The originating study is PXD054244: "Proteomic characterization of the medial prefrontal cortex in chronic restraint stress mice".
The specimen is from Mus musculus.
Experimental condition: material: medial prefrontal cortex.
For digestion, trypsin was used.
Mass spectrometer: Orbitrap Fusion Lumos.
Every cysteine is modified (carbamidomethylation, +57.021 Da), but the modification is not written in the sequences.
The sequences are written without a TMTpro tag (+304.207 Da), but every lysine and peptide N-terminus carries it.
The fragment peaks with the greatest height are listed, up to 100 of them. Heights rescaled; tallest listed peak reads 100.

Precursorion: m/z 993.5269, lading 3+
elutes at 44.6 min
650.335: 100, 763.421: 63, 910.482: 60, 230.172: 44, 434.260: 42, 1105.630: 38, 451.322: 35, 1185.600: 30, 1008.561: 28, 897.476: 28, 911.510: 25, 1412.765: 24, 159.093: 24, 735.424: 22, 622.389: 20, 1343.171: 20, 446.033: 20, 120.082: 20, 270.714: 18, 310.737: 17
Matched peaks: y1 +K at 451.322, y5 at 911.510, y6 +P at 1008.561, y7 +P at 1105.630, y13(2+) at 897.476, b1 +E at 434.260, b3 +SE at 650.335, b4 +I at 763.421, b5 +F at 910.482, b7 +FQ at 1185.600, a4 at 735.424, imm F at 120.082
Peptide: ESEIFFQPSQGYRPPPFSEK 90%
Mods: only the fixed ones; Chemical formula: C126[13C]14H206N28[15N]4O39; Theoretical neutral mass: 2977.5471 Da; Error: +3.9 ppm; Share of listed intensity explained: 72%; Bonds covered: 9 of 19; Protein's organism: Mus musculus; Precursor neutral mass: 2977.559 Da